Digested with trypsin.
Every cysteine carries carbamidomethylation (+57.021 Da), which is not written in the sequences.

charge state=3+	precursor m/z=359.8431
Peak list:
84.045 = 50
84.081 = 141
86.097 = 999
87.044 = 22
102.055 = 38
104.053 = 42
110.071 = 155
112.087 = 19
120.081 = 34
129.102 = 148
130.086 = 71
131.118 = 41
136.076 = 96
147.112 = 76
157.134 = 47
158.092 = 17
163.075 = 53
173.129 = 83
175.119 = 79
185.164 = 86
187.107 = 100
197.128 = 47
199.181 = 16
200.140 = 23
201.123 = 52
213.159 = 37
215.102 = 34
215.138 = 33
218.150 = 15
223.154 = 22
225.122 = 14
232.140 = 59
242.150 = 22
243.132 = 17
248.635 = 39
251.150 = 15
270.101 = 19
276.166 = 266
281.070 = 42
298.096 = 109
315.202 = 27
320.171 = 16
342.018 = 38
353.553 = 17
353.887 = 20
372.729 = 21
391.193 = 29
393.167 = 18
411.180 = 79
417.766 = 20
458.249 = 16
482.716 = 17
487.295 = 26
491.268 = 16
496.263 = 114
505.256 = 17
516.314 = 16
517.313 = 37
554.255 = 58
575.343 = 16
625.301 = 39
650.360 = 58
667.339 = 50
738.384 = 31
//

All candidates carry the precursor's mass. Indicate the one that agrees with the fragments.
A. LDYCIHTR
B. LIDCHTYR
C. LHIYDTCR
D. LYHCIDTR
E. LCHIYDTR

E fits best.

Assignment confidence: 99%
Peak labels:
mz,ion
86.10,Imm-L/I
276.17,y2
110.07,Imm-H
298.10,internal-CH
136.08,Imm-Y
411.18,b3
175.12,y1
554.26,y4
667.34,y5
391.19,y3
223.15,internal-HI-CO
112.09,Imm-R-NH3
270.10,internal-CH-CO
393.17,b3-H2O
482.72,y7 2+
158.09,y1-NH3
251.15,internal-HI